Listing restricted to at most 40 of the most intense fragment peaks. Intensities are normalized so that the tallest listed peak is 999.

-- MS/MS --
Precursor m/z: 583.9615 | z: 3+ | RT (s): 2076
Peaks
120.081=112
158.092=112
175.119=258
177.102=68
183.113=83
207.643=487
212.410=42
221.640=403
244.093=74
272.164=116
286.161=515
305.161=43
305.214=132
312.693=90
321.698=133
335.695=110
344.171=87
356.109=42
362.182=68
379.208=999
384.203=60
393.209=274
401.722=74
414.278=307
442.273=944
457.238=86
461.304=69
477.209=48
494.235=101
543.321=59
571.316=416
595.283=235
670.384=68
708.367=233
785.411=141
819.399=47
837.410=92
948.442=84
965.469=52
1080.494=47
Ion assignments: 120.081: imm F, 158.092: y1-NH3, 175.119: y1, 221.640: b1++, 244.093: internal DQ, 286.161: b2++, 305.161: y2-NH3, 305.214: tag ion, 335.695: b3++, 362.182: y3-NH3, 379.208: y3, 384.203: b4-H2O++, 393.209: b4++, 414.278: a1, 442.273: b1, 457.238: b5++, 477.209: y4-NH3, 494.235: y4, 543.321: a2, 571.316: b2, 595.283: y5, 670.384: b3, 708.367: y6, 785.411: b4, 819.399: y7-H2O, 837.410: y7, 948.442: y8-NH3, 965.469: y8, 1080.494: y9
Proposed sequence: (tmtpro)-HEVDQELTDGFR
Posterior probability: 99%
Other contenders: -
PTMs: a TMTpro tag on the N-terminus | Theoretical neutral mass: 1748.8654 Da | Cleavages seen: 10 of 11 | Source protein: Torsin-1A-interacting protein 1 (Tor1aip1, Q5PQX1) | Protein positions: 459-470 | Taxon: Rattus norvegicus | Order not fixed by the main ion series: G10-F11

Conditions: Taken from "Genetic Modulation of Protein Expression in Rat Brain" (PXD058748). Sample: Rattus norvegicus. Experimental condition: material: whole brain. Digestion protease: trypsin. Fragmentation by HCD; spectra measured on Orbitrap Fusion.